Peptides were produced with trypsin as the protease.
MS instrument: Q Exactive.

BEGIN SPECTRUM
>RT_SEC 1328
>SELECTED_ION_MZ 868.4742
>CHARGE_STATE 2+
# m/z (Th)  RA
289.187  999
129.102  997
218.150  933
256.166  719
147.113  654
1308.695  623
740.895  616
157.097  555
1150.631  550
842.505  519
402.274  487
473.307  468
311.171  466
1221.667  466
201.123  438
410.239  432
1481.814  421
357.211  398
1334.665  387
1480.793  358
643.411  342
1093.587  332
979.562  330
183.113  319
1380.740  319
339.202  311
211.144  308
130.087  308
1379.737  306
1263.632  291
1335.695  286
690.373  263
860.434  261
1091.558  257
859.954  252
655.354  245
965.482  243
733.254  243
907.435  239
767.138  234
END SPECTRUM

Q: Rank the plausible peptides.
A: GVVTASAGNHAQGLALAAK
Confidence in the match: almost certain

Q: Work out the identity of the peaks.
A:
147.11  y(1) +K
218.15  y(2) +A
289.19  y(3) +A
402.27  y(4) +L
473.31  y(5) +A
643.41  y(7) +GL
842.51  y(9) +AQ
979.56  y(10) +H
1150.63  y(12) +GN
1221.67  y(13) +A
1308.70  y(14) +S
1379.74  y(15) +A
690.37  y(15)(2+)
1480.79  y(16) +T
740.90  y(16)(2+)
157.10  b(2) +GV
256.17  b(3) +V
357.21  b(4) +T
965.48  b(11)
1263.63  b(14) +QGL
1334.67  b(15) +A
130.09  y(1)-NH3
201.12  y(2)-NH3
339.20  b(4)-H2O
410.24  b(5)-H2O
129.10  a(2)
859.95  prec-NH3(2+)
1380.74  y(15) iso1

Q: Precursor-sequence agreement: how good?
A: Calc. m/z 868.4761, error -2.2 ppm.

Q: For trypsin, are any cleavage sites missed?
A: None were missed.

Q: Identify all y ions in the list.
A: y1, y2, y3, y4, y5, y7, y9, y10, y12, y13, y14, y15 and y16.

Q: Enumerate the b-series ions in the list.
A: b2, b3, b4, b11, b14 and b15.